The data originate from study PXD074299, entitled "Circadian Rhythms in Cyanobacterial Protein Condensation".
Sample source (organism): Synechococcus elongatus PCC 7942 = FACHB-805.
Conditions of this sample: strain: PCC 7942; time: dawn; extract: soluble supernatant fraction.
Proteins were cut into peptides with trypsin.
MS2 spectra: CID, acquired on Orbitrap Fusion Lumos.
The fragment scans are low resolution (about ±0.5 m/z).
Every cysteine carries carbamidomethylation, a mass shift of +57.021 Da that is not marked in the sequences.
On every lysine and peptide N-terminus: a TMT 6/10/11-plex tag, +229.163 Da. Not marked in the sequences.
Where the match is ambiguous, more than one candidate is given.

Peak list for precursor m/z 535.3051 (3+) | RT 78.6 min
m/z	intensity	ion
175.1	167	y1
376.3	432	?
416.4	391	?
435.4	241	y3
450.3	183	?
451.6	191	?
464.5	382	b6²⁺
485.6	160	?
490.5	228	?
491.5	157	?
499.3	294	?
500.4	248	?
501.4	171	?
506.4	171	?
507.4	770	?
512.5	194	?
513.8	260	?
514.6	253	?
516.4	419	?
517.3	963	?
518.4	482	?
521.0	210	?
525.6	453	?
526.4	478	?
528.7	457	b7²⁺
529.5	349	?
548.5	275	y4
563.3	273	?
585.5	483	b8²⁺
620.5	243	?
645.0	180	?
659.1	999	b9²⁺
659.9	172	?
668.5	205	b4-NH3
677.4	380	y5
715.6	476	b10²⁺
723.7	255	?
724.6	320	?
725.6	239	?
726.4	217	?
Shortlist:
* DRPSLEEIFLR - almost certain, 99%
Mods: only the fixed ones; Theoretical neutral mass: 1602.8932 Da; Matched intensity: 30%; Backbone bonds with an ion: 5 of 10; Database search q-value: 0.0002; Precursor neutral mass: 1602.893 Da; Order not fixed by the main ion series: D1-E6